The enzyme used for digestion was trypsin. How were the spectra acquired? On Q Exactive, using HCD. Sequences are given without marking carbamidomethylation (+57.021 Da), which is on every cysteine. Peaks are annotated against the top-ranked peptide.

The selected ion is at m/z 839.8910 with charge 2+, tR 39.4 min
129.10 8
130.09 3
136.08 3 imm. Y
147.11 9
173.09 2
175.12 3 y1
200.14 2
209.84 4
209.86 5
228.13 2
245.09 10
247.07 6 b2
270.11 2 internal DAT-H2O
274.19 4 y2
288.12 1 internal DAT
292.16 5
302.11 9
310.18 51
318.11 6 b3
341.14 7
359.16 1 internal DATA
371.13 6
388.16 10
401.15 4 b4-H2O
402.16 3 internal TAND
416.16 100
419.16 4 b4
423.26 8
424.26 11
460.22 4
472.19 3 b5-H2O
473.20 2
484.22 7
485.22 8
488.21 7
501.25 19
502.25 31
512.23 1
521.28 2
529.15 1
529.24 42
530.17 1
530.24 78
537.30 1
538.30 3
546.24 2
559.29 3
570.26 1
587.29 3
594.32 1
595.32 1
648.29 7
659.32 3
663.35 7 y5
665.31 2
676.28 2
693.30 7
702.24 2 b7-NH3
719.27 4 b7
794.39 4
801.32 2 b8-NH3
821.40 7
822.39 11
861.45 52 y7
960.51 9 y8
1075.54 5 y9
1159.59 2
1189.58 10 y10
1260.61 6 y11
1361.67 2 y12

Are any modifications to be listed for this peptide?
No, there is none to report.

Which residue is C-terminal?
The residue is arginine (R).

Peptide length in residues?
It has 15 residues.

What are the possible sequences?
MDATANDVPTPYEVR
ID confidence: almost certain

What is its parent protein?
Protein disulfide-isomerase (PSYICH_LOCUS4166, A0A9P0CMB4), residues 421 to 435.